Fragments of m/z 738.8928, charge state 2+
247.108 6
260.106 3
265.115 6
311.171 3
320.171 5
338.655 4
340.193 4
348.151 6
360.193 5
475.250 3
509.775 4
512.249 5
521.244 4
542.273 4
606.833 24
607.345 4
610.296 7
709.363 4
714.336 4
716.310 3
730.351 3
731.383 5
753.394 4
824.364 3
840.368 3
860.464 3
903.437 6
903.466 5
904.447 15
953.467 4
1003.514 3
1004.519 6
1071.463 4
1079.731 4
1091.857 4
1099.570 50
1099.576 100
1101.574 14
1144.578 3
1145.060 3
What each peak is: b2-H2O 247.108, b2 265.115, int. PVN 311.171, b3-H2O 360.193, b4 475.250, y12++ 606.833, y9 903.466, y11 1099.576
Best candidate: YTIPVNGGNATEIK
Confidence in the match: tentative
Precursor neutral mass: 1475.771 Da

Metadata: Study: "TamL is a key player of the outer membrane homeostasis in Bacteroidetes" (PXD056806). The material is from Flavobacterium johnsoniae. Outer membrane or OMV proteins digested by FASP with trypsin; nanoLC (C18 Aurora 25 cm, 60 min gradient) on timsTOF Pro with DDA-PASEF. Sample conditions: medium: CYE medium. The digesting enzyme was trypsin. Mass spectrometer used: timsTOF Pro.